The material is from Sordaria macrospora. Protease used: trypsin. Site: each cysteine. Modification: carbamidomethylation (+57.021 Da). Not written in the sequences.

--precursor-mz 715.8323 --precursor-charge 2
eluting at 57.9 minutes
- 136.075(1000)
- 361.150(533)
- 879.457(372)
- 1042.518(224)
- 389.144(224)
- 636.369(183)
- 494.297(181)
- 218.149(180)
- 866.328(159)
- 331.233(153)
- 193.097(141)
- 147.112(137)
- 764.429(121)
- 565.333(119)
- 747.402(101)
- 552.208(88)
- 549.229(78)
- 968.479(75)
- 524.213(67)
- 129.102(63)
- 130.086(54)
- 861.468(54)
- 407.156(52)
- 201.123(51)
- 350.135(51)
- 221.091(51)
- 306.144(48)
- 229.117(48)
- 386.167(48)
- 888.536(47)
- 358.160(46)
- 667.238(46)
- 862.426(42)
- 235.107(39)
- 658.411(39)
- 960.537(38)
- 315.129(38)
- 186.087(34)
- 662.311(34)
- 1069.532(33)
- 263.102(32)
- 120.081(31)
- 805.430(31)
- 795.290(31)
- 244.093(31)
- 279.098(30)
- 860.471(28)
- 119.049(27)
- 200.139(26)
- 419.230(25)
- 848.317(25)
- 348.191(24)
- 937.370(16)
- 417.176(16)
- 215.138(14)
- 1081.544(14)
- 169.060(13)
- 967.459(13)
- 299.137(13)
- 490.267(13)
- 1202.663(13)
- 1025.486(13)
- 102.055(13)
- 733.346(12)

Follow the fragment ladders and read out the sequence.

The neutral mass is 1429.650 Da for the 2+ precursor at m/z 715.8323.

y series, read from the C-terminus, beginning at water plus a proton (19.018):
y1 147.112: +128.094 = K
y2 218.149: +71.037 = A
y3 331.233: +113.084 = L/I
y4 494.297: +163.064 = Y
y5 565.333: +71.036 = A
y6 636.369: +71.036 = A
y7 764.429: +128.060 = Q
y8 879.457: +115.028 = D
y9 1042.518: +163.061 = Y
From the last y ion to the whole peptide (MH+): 388.14 = an open gap

With a proton (1.007) as the starting point, the b ladder from the N-terminus reads:
b ion 169.060: +168.053 = an open gap
b ion 389.144: +220.084 = a gap that fits G + Y (order open)
b ion 552.208: +163.064 = Y
b ion 667.238: +115.030 = D
b ion 795.290: +128.052 = Q
b ion 866.328: +71.038 = A
b ion 937.370: +71.042 = A

These singly charged ions give only part of the sequence: <168.053><220.084>YDQAAYLAK. Each L may be isoleucine.

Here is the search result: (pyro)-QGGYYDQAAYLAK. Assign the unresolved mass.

168.053 Da is (pyro)-QG, whose residues add up to 168.053.
220.084 Da is GY, whose residues add up to 220.085.
Whole peptide: calculated 1429.651 Da, measured 1429.650.

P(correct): 0.99
Fragment assignments: 129.10 y1-H2O; 130.09 y1-NH3; 136.08 Imm-Y; 147.11 y1; 169.06 b2; 193.10 int(GY-CO); 200.14 y2-H2O; 201.12 y2-NH3; 218.15 y2; 221.09 int(GY); 235.11 int(AY); 244.09 int(DQ); 279.10 int(YD); 306.14 int(AAY); 315.13 int(DQA); 331.23 y3; 348.19 int(AYL); 361.15 a4; 386.17 int(DQAA); 389.14 b4; 407.16 int(YDQ); 419.23 int(AAYL); 494.30 y4; 524.21 a5; 552.21 b5; 565.33 y5; 636.37 y6; 667.24 b6; 747.40 y7-NH3; 764.43 y7; 795.29 b7; 848.32 b8-H2O; 862.43 y8-NH3; 866.33 b8; 879.46 y8; 937.37 b9; 1025.49 y9-NH3; 1042.52 y9